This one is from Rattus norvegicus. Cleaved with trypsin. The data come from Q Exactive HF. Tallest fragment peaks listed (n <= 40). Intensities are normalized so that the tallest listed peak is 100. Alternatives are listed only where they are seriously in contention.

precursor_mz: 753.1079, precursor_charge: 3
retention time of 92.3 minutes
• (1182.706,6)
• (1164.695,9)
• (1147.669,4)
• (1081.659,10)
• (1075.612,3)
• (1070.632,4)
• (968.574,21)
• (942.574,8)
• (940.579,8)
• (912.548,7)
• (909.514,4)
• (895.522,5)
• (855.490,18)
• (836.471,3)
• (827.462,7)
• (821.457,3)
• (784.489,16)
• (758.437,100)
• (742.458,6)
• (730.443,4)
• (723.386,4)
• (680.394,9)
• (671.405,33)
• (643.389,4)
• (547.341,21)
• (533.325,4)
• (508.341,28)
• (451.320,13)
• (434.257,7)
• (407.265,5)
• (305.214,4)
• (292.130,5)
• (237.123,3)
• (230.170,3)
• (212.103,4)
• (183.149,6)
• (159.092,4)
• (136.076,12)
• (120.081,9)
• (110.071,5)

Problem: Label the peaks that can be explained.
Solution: b4+ at 758.44 | y3+ at 671.41 | y2+ at 508.34 | b2+ at 547.34 | b6+ at 968.57 | b5+ at 855.49 | y4+ at 784.49 | y1+ at 451.32 | imm Y at 136.08 | b7+ at 1081.66 | b8-H2O+ at 1164.70 | a6+ at 940.58 | b1+ at 434.26 | y5+ at 912.55 | b8+ at 1182.71 | internal-YQ at 292.13 | y5-NH3+ at 895.52 | a4+ at 730.44 | internal-PN at 212.10 | tag ion at 305.21 | y6+ at 1075.61

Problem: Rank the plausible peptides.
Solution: [TMTpro]-ELPNPLLTYQLYGK[TMTpro]
Conf.: high, 99%

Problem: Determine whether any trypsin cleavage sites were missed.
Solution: Zero.

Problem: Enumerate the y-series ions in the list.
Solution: y1, y2, y3, y4, y5 and y6.

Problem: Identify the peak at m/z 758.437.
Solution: At m/z 758.437 the ion is b4+, which denotes the first 4 residues (ELPN), charge 1+.

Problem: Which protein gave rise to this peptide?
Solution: Rho GTPase-activating protein 33 (Arhgap33, D4A9G6), residues 464 to 477.